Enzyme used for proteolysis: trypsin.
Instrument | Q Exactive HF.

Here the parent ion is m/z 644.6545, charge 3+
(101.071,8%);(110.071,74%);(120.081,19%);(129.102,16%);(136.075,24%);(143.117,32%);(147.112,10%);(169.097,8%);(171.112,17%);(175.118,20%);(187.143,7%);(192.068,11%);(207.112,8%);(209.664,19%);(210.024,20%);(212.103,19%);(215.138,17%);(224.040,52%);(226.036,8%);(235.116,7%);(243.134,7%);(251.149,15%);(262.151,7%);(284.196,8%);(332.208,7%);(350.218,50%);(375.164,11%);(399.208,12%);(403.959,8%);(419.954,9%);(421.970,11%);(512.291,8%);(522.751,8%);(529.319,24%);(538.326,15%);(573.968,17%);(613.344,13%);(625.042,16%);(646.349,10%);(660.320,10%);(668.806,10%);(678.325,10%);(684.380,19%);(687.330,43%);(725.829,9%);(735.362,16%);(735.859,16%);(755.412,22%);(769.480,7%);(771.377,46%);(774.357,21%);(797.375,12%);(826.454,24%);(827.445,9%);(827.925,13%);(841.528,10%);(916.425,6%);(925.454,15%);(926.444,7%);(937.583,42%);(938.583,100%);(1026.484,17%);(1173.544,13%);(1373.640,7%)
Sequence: GILTPNYFTGAHNFHSR
Estimated probability: 0.99
PTMs: none | Elemental formula: C88H126N26O24 | Calculated monoisotopic mass: 1930.9438 Da | Intensity explained: 27% | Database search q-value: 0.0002 | Stretches of unproven order: G1-I2, T9-A11, N13-F14
Matched peaks: [(110.07, "imm(H)"), (120.08, "imm(F)"), (136.08, "imm(Y)"), (143.12, "a_2"), (171.11, "b_2"), (175.12, "y_1"), (262.15, "y_2"), (284.20, "b_3"), (375.16, "int(PNY)"), (399.21, "y_3"), (660.32, "y_5"), (668.81, "y_11^2"), (725.83, "y_12^2"), (774.36, "y_13^2"), (797.38, "y_6"), (1026.48, "y_9"), (1173.54, "y_10")]